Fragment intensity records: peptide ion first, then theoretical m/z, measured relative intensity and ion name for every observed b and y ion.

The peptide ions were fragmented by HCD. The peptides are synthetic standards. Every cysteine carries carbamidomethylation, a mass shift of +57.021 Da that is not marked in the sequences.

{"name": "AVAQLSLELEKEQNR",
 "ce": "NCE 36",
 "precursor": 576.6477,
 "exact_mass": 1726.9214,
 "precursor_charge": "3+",
 "peak_list": [
  {"moz": 1358.727, "abundance": 23, "annotation": "y11+"},
  {"moz": 1245.643, "abundance": 54, "annotation": "y10+"},
  {"moz": 1158.611, "abundance": 29, "annotation": "y9+"},
  {"moz": 1045.527, "abundance": 65, "annotation": "y8+"},
  {"moz": 916.485, "abundance": 70, "annotation": "y7+"},
  {"moz": 803.401, "abundance": 70, "annotation": "y6+"},
  {"moz": 779.415, "abundance": 26, "annotation": "y13++"},
  {"moz": 743.897, "abundance": 9, "annotation": "y12++"},
  {"moz": 720.391, "abundance": 1, "annotation": "b13++"},
  {"moz": 679.867, "abundance": 55, "annotation": "y11++"},
  {"moz": 674.358, "abundance": 69, "annotation": "y5+"},
  {"moz": 623.325, "abundance": 69, "annotation": "y10++"},
  {"moz": 579.809, "abundance": 25, "annotation": "y9++"},
  {"moz": 546.263, "abundance": 46, "annotation": "y4+"},
  {"moz": 523.267, "abundance": 25, "annotation": "y8++"},
  {"moz": 483.293, "abundance": 2, "annotation": "b5+"},
  {"moz": 458.746, "abundance": 22, "annotation": "y7++"},
  {"moz": 417.220, "abundance": 30, "annotation": "y3+"},
  {"moz": 402.204, "abundance": 4, "annotation": "y6++"},
  {"moz": 370.208, "abundance": 4, "annotation": "b4+"},
  {"moz": 337.683, "abundance": 7, "annotation": "y5++"},
  {"moz": 289.162, "abundance": 9, "annotation": "y2+"},
  {"moz": 242.150, "abundance": 21, "annotation": "b3+"},
  {"moz": 175.119, "abundance": 13, "annotation": "y1+"},
  {"moz": 171.113, "abundance": 100, "annotation": "b2+"}
]}

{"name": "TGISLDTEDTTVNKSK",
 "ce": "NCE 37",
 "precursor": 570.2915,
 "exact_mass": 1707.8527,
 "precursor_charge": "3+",
 "peak_list": [
  {"moz": 1237.591, "abundance": 55, "annotation": "y11+"},
  {"moz": 1122.564, "abundance": 35, "annotation": "y10+"},
  {"moz": 1021.516, "abundance": 45, "annotation": "y9+"},
  {"moz": 892.473, "abundance": 76, "annotation": "y8+"},
  {"moz": 777.446, "abundance": 42, "annotation": "y7+"},
  {"moz": 719.357, "abundance": 49, "annotation": "y13++"},
  {"moz": 676.399, "abundance": 64, "annotation": "y6+"},
  {"moz": 619.299, "abundance": 45, "annotation": "y11++"},
  {"moz": 575.351, "abundance": 65, "annotation": "y5+"},
  {"moz": 561.786, "abundance": 38, "annotation": "y10++"},
  {"moz": 511.262, "abundance": 19, "annotation": "y9++"},
  {"moz": 476.283, "abundance": 97, "annotation": "y4+"},
  {"moz": 389.227, "abundance": 17, "annotation": "y7++"},
  {"moz": 362.240, "abundance": 30, "annotation": "y3+"},
  {"moz": 359.193, "abundance": 29, "annotation": "b4+"},
  {"moz": 272.160, "abundance": 34, "annotation": "b3+"},
  {"moz": 234.145, "abundance": 73, "annotation": "y2+"},
  {"moz": 159.076, "abundance": 93, "annotation": "b2+"},
  {"moz": 147.113, "abundance": 100, "annotation": "y1+"}
]}

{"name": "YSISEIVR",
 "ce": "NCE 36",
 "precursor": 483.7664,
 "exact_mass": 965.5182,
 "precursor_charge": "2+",
 "peak_list": [
  {"moz": 803.462, "abundance": 66, "annotation": "y7+"},
  {"moz": 716.430, "abundance": 62, "annotation": "y6+"},
  {"moz": 603.346, "abundance": 100, "annotation": "y5+"},
  {"moz": 516.314, "abundance": 16, "annotation": "y4+"},
  {"moz": 387.271, "abundance": 17, "annotation": "y3+"},
  {"moz": 274.187, "abundance": 5, "annotation": "y2+"},
  {"moz": 251.103, "abundance": 19, "annotation": "b2+"},
  {"moz": 175.119, "abundance": 22, "annotation": "y1+"}
]}

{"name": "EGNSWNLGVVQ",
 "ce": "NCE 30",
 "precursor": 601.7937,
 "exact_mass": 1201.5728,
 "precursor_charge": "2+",
 "peak_list": [
  {"moz": 1056.511, "abundance": 2, "annotation": "b10+"},
  {"moz": 957.442, "abundance": 8, "annotation": "b9+"},
  {"moz": 858.374, "abundance": 5, "annotation": "b8+"},
  {"moz": 801.353, "abundance": 4, "annotation": "b7+"},
  {"moz": 688.269, "abundance": 3, "annotation": "b6+"},
  {"moz": 629.362, "abundance": 1, "annotation": "y6+"},
  {"moz": 574.226, "abundance": 1, "annotation": "b5+"},
  {"moz": 515.319, "abundance": 3, "annotation": "y5+"},
  {"moz": 402.235, "abundance": 4, "annotation": "y4+"},
  {"moz": 388.146, "abundance": 3, "annotation": "b4+"},
  {"moz": 345.213, "abundance": 1, "annotation": "y3+"},
  {"moz": 301.114, "abundance": 2, "annotation": "b3+"},
  {"moz": 246.145, "abundance": 63, "annotation": "y2+"},
  {"moz": 147.076, "abundance": 100, "annotation": "y1+"}
]}